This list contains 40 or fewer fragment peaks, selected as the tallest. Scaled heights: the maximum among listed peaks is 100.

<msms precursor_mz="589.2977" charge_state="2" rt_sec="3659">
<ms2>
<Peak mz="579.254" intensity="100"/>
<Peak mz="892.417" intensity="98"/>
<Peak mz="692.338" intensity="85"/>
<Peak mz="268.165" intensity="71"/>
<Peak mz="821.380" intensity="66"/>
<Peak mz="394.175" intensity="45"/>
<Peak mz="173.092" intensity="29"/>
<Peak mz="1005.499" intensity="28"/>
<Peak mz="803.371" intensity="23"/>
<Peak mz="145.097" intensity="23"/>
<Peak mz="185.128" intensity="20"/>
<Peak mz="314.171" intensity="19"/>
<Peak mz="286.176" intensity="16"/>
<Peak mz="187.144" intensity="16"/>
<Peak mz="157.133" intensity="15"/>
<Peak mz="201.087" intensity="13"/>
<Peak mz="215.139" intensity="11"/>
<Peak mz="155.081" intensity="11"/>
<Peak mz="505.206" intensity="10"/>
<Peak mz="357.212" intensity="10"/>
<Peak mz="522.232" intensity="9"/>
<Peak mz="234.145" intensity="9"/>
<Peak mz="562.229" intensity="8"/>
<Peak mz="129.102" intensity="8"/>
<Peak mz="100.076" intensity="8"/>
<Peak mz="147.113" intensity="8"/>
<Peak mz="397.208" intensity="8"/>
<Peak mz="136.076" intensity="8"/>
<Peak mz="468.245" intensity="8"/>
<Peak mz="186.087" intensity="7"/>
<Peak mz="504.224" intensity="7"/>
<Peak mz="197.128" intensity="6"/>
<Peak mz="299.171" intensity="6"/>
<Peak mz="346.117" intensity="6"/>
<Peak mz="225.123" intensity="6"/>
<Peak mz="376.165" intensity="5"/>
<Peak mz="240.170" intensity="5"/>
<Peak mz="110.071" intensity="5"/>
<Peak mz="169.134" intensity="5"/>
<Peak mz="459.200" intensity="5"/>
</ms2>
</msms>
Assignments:
  129.102 y1-H2O
  145.097 a2
  147.113 y1
  155.081 b2-H2O
  157.133 int IA-CO
  173.092 b2
  185.128 int IA
  186.087 int GQ
  187.144 int TI-CO
  197.128 int TI-H2O
  201.087 int AE
  215.139 int TI
  234.145 y2
  268.165 b3-H2O
  286.176 b3
  299.171 int LGQ
  314.171 int IAE
  346.117 int GQC[+57.0215]
  357.212 b4
  376.165 y3-H2O
  394.175 y3
  459.200 int LGQC[+57.0215]
  468.245 b5-H2O
  504.224 y4-H2O
  505.206 y4-NH3
  522.232 y4
  562.229 y5-NH3
  579.254 y5
  692.338 y6
  803.371 y7-H2O
  821.380 y7
  892.417 y8
  1005.499 y9
Proposed sequence: ATIAELGQC[+57.0215]SK (0.50); ATLAELGQC[+57.0215]SK (0.50)
Leucine and isoleucine cannot be told apart here.

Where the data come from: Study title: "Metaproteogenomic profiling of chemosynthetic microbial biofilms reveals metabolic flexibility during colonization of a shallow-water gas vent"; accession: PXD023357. Proteins were subjected to digestion with trypsin.